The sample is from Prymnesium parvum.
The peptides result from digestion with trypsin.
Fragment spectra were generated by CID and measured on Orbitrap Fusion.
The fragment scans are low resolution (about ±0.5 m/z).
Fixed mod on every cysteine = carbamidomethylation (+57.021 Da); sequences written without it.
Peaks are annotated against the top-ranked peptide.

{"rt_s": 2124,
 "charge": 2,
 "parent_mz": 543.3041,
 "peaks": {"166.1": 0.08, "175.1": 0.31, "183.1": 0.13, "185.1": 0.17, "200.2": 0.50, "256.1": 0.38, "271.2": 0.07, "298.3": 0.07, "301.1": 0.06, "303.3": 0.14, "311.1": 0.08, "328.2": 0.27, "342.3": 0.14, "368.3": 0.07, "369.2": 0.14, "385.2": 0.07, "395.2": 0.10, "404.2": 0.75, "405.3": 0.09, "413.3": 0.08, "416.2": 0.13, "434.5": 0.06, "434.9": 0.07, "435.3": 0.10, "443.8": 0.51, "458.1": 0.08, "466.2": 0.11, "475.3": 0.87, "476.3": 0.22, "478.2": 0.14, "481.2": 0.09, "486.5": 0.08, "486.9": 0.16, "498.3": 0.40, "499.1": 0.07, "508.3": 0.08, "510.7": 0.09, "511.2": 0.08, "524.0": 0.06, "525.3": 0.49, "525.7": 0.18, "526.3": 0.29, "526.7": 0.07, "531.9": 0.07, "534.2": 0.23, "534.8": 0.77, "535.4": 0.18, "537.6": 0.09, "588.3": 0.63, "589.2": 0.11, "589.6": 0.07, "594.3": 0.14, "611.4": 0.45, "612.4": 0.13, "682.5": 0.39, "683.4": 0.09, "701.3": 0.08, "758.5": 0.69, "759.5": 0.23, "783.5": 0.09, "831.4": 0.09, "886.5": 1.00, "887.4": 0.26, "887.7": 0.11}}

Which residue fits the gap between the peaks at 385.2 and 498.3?
The separation is 113.1, consistent with leucine or isoleucine (L/I) at residue mass 113.1.

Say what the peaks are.
175.1 y1 | 183.1 b2-NH3 | 200.2 b2 | 303.3 y2 | 311.1 b3-NH3 | 328.2 b3 | 368.3 b4-NH3 | 385.2 b4 | 404.2 y3 | 405.3 y3 isotope | 434.9 y8-H2O^2 | 443.8 y8^2 | 475.3 y4 | 476.3 y4 isotope | 481.2 b5-NH3 | 498.3 b5 | 499.1 b5 isotope | 534.8 prec-H2O^2 | 588.3 y5 | 589.2 y5 isotope | 594.3 b6-NH3 | 611.4 b6 | 612.4 b6 isotope | 682.5 b7 | 701.3 y6 | 758.5 y7 | 759.5 y7 isotope | 783.5 b8 | 886.5 y8 | 887.4 y8 isotope

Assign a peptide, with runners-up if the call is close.
1. AQQGLLATQR (0.99)

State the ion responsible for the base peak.
At m/z 886.5: y8, corresponding to the last 8 residues (QGLLATQR), charge 1+.

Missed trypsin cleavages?
Missed sites: 0.

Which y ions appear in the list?
y1, y2, y3, y4, y5, y6, y7 and y8.

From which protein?
Uncharacterized protein (AB1Y20_012828, A0AB34IMH9), residues 368 to 377.